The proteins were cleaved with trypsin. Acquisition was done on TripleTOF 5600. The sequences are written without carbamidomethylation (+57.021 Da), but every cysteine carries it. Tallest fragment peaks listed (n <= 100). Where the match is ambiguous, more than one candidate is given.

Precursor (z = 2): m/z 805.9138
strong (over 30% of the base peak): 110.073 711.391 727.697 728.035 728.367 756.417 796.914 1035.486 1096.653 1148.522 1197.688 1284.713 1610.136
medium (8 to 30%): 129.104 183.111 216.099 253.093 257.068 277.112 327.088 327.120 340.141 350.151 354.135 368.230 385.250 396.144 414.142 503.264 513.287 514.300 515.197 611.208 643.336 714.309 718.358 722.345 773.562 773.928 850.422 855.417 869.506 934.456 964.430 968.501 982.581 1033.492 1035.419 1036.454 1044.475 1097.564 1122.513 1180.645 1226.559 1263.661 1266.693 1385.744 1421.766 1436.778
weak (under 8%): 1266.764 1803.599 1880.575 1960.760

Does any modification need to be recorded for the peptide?
Yes. Modification(s): acetylation on the N-terminus and oxidation on M1.

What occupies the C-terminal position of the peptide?
Arginine, written R.

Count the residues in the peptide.
The peptide has 13 residues.

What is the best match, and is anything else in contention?
(ac)-M(ox)HSTNLLLEEPIR [very high, 99%]

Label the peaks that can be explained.
mz,ion
110.073,immonium H
216.099,internal-TN
368.230,y3-NH3+
385.250,y3+
414.142,b3+
514.300,y4+
515.197,b4+
643.336,y5+
711.391,y12++
756.417,y6+
796.914,parent-H2O++
855.417,b7+
869.506,y7+
968.501,b8+
982.581,y8+
1096.653,y9+
1180.645,y10-NH3+
1197.688,y10+
1226.559,b10+
1266.693,y11-H2O+
1284.713,y11+
1421.766,y12+

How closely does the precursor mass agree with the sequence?
Theoretical m/z = 805.9140, thus error = -0.2 ppm.

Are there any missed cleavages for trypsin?
No site was missed.